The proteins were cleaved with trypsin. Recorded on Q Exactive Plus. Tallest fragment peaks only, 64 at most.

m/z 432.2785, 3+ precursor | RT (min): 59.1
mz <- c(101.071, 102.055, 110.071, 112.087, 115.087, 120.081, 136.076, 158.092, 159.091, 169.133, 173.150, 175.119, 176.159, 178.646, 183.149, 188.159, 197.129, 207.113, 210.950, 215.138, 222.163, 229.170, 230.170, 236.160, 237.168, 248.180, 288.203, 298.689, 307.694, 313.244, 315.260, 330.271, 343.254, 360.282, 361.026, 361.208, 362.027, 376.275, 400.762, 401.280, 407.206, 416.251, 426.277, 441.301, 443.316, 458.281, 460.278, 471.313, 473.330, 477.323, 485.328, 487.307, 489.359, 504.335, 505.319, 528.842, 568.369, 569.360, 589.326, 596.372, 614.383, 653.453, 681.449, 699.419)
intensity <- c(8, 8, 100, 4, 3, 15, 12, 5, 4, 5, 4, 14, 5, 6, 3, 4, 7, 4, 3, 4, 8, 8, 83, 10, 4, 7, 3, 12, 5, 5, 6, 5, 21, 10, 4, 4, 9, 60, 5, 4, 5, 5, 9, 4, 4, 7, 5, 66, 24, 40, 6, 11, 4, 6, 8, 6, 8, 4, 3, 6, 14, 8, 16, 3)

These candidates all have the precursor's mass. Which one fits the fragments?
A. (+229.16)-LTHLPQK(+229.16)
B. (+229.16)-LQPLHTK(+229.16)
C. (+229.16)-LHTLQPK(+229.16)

B

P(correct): 99%
Explained peaks:
| m/z | ion |
|---|---|
| 376.275 | y1 |
| 477.323 | y2 |
| 614.383 | y3 |
| 307.694 | y3++ |
| 343.254 | b1 |
| 471.313 | b2 |
| 568.369 | b3 |
| 681.449 | b4 |
| 460.278 | b6++ |
| 596.372 | y3-H2O |
| 298.689 | y3-H2O++ |
| 315.260 | a1 |
| 443.316 | a2 |
| 653.453 | a4 |
| 426.277 | prec-H2O+++ |
| 101.071 | immonium Q |
| 110.071 | immonium H |
| 230.170 | whole tag |